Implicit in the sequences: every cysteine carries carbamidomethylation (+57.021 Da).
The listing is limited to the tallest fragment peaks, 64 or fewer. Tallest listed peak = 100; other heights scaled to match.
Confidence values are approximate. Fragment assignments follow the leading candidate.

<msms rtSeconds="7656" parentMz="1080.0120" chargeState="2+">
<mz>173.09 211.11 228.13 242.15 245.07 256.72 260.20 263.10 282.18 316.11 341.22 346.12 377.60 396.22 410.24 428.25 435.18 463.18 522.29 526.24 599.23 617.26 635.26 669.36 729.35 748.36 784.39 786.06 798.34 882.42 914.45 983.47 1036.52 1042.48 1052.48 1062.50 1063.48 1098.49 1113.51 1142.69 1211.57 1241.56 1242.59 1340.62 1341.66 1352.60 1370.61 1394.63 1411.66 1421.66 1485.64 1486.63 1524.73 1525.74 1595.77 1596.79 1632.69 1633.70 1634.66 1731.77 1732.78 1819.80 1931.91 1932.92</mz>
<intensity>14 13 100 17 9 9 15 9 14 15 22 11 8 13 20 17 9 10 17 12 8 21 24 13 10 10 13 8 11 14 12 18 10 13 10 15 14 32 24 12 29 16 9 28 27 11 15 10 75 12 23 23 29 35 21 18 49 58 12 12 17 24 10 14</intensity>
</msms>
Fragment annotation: [(260.20, "y2+ +LK"), (522.29, "y4+ +FD"), (669.36, "y5+ +F"), (784.39, "y6+ +D"), (1042.48, "y8+ +EE"), (1113.51, "y9+ +A"), (1241.56, "y10+ +Q"), (1370.61, "y11+ +E"), (1485.64, "y12+ +D"), (1632.69, "y13+ +F"), (1731.77, "y14+ +V"), (1931.91, "y16+ +LS"), (228.13, "b2+ +VQ"), (341.22, "b3+ +L"), (428.25, "b4+ +S"), (1352.60, "y11-H2O+"), (211.11, "b2-NH3+"), (410.24, "b4-H2O+"), (1633.70, "y13+ isotope"), (1732.78, "y14+ isotope"), (1932.92, "y16+ isotope")]
Candidates, best first:
* VQLSVFDEQAEEDFFDLK: 0.99
PTMs: none
Elemental formula: C98H143N21O34
Calculated monoisotopic mass: 2158.0106 Da
Share of listed intensity explained: 40%
Cleavages seen: 13 of 17
Residues the ladder does not order: V1-Q2, F15-D16, L17-K18
Probable second peptide in the scan: TAFDEAIAELDTLNEESYK, 2+, precursor 1080.00. Ions: b2+ 173.09, b4+ 435.18, y7+ 882.42, y8+ 983.47, y9+ 1098.49, y10+ 1211.57, y11+ 1340.62, y12+ 1411.66, y13+ 1524.73, y14+ 1595.77

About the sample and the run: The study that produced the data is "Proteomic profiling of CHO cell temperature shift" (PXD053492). The sample originates from Cricetulus griseus. The digestion used trypsin. The instrument in this experiment was Orbitrap Eclipse; ions were fragmented by HCD.